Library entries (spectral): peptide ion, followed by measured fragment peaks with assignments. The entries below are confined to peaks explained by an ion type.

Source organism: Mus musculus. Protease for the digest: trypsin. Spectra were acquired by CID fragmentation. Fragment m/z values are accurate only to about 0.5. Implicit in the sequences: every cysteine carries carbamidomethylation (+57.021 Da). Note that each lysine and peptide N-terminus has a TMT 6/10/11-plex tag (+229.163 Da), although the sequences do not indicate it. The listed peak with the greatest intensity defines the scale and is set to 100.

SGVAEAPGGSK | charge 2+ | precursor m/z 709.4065
674.1:100 [y(5)]
744.2:66 [b(6)]
673.1:54 [b(5)]
745.2:48 [y(6)]
700.2:36 [p-H2O++]
473.1:23 [b(3)]
945.3:23 [y(8)]
544.2:19 [b(4)]
445.2:11 [a(3) or y(2)-H2O]
675.1:10 [y(5) M+1]
874.1:9 [y(7)]
645.2:7 [a(5)]
577.1:6 [y(4)]
374.2:6 [b(2)]
716.2:5 [a(6)]
317.2:5 [b(1)]
1101.4:5 [y(10)]
946.2:4 [y(8) M+1]
1044.3:4 [y(9)]
746.3:4 [y(6) M+1]
520.1:3 [y(3)]
How sure: secure, 99%